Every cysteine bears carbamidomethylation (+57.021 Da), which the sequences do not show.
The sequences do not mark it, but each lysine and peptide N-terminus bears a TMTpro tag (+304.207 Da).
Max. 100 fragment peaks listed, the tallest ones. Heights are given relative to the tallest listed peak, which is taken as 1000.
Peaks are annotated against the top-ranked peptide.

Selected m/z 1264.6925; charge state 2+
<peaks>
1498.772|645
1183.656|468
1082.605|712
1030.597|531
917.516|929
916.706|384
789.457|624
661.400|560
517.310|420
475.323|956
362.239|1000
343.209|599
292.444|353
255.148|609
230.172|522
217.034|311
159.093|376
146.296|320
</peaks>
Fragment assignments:
y3 343.21
y9 1082.61
y10 1183.66
y12 1498.77
b1 362.24
b2 475.32
b3 661.40
b4 789.46
b5 917.52
b6 1030.60
y2-NH3 255.15
Imm-W 159.09
Best hit: GLWQQLWETPTLLWEAPR (prob. 0.99)
Formula: C114[13C]7H179N27[15N]2O30
Precursor error: +6.2 ppm
Explained intensity: 78%
From protein: Lipase maturation factor 2 (Lmf2, Q8C3X8)
Position in protein: 52-69
Measured neutral mass: 2527.370 Da
Order not fixed by the main ion series: W7-E8, P10-E15, A16-R18

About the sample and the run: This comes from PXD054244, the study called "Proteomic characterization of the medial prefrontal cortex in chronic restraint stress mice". This sample is of Mus musculus origin. The sample: material: medial prefrontal cortex. Protease used: trypsin. Acquired on Orbitrap Fusion Lumos.